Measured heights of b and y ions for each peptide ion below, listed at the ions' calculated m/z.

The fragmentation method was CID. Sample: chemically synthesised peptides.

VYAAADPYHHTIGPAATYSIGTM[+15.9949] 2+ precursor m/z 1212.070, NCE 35
405.213 34 = b4, 437.206 61 = y4
476.250 48 = b5, 524.238 122 = y5
591.277 179 = b6, 670.325 45 = b12++
687.302 123 = y6, 688.330 42 = b7
718.348 5 = y14++, 747.362 29 = b14++
782.881 49 = b15++, 788.349 104 = y7
818.399 209 = b16++, 851.393 72 = b8
868.409 36 = y16++, 916.935 715 = y17++
930.424 21 = y9, 974.449 176 = y18++
988.452 193 = b9, 1009.967 124 = y19++
1027.476 337 = y10, 1045.486 240 = y20++
1084.498 651 = y11, 1125.511 222 = b10
1162.536 85 = y22++, 1197.582 77 = y12
1226.559 186 = b11, 1298.630 58 = y13
1339.643 999 = b12, 1396.664 429 = b13
1435.689 119 = y14, 1493.717 35 = b14
1564.754 176 = b15, 1572.748 76 = y15
1635.791 347 = b16, 1735.811 26 = y16
1736.839 116 = b17, 1832.864 366 = y17
1899.902 215 = b18, 1947.891 48 = y18
1986.934 59 = b19

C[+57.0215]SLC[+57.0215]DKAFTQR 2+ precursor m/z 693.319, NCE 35
248.070 112 = b2, 303.178 79 = y2
361.154 292 = b3, 375.716 36 = y6++
382.657 10 = b6++, 404.225 423 = y3
418.175 9 = b7++, 433.230 23 = y7++
491.710 77 = b8++, 513.245 239 = y8++
521.185 97 = b4, 542.234 24 = b9++
551.294 815 = y4, 569.787 626 = y9++
606.263 65 = b10++, 613.303 195 = y10++
622.331 999 = y5, 636.212 524 = b5
750.426 945 = y6, 764.307 141 = b6
835.344 137 = b7, 865.453 560 = y7
982.412 217 = b8, 1025.483 564 = y8
1083.460 41 = b9, 1138.567 126 = y9
1211.518 217 = b10, 1225.599 2 = y10

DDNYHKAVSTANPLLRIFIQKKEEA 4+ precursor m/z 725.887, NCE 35
219.098 1 = y2, 231.061 12 = b2
244.801 4 = y6+++, 258.445 5 = b6+++
282.124 3 = b7+++, 282.496 3 = y7+++
315.147 4 = b8+++, 323.117 6 = b5++
344.158 2 = b9+++, 345.104 18 = b3
348.140 7 = y3, 369.213 10 = y9+++
387.164 71 = b6++, 401.519 6 = b11+++
421.247 4 = y10+++, 422.683 37 = b7++
439.534 5 = b12+++, 472.217 75 = b8++
476.235 51 = y4, 496.636 13 = y12+++
496.774 13 = y8++, 508.167 35 = b4
509.579 23 = b14+++, 515.733 27 = b9++
547.274 10 = b15+++, 553.316 17 = y9++
566.257 28 = b10++, 567.002 77 = y14+++
590.681 33 = y15+++, 599.308 32 = b16+++
601.775 82 = b11++, 604.330 41 = y5
624.363 66 = y16+++, 631.367 36 = y10++
645.226 50 = b5, 653.374 64 = y17+++
658.797 145 = b12++, 686.397 55 = y18+++
687.909 104 = y11++, 707.323 76 = b13++
732.389 29 = y6, 744.451 60 = y12++
752.774 30 = y20+++, 763.865 13 = b14++
766.406 16 = b20+++, 773.321 33 = b6
792.977 999 = y13++, 798.460 138 = y21+++
820.407 10 = b15++, 844.358 43 = b7
845.473 46 = y7, 849.999 518 = y14++
852.815 69 = y22+++, 885.517 221 = y15++
890.829 78 = y23+++, 894.817 46 = b23+++
898.458 17 = b16++, 929.171 10 = y24+++
936.041 137 = y16++, 943.427 61 = b8
955.000 24 = b17++, 979.557 359 = y17++
992.541 18 = y8, 1028.534 41 = b18++
1029.091 41 = y18++, 1030.459 20 = b9
1064.610 53 = y19++, 1085.076 7 = b19++
1105.625 9 = y9, 1128.657 6 = y20++
1131.506 12 = b10, 1149.105 9 = b20++
1197.187 1 = y21++, 1202.544 20 = b11
1213.153 5 = b21++, 1261.726 2 = y10
1278.719 1 = y22++, 1316.587 15 = b12
1335.740 1 = y23++, 1341.722 1 = b23++
1374.810 1 = y11, 1393.253 1 = y24++
1487.894 1 = y12, 1526.723 1 = b14
1584.947 1 = y13, 1698.990 1 = y14

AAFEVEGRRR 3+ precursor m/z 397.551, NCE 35
143.081 42 = b2, 175.119 8 = y1
272.675 30 = y4++, 290.150 13 = b3
331.220 4 = y2, 337.196 16 = y5++
386.730 102 = y6++, 419.193 7 = b4
430.717 1 = b8++, 451.252 133 = y7++
508.767 13 = b9++, 518.261 4 = b5
524.786 999 = y8++, 544.343 1 = y4
560.305 162 = y9++, 647.304 1 = b6

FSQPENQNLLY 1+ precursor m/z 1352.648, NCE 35
408.249 8 = y3, 460.219 4 = b4
522.292 7 = y4, 589.262 12 = b5
650.351 27 = y5, 703.305 49 = b6
764.394 60 = y6, 831.363 89 = b7
893.436 145 = y7, 945.406 89 = b8
990.489 999 = y8, 1058.490 424 = b9
1118.548 123 = y9, 1171.574 597 = b10
1205.580 10 = y10

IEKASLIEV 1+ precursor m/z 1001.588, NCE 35
360.213 2 = y3, 371.229 20 = b3
442.266 71 = b4, 473.297 7 = y4
529.298 63 = b5, 560.329 10 = y5
631.366 12 = y6, 642.382 451 = b6
755.466 999 = b7, 759.461 151 = y7
884.509 611 = b8, 888.504 15 = y8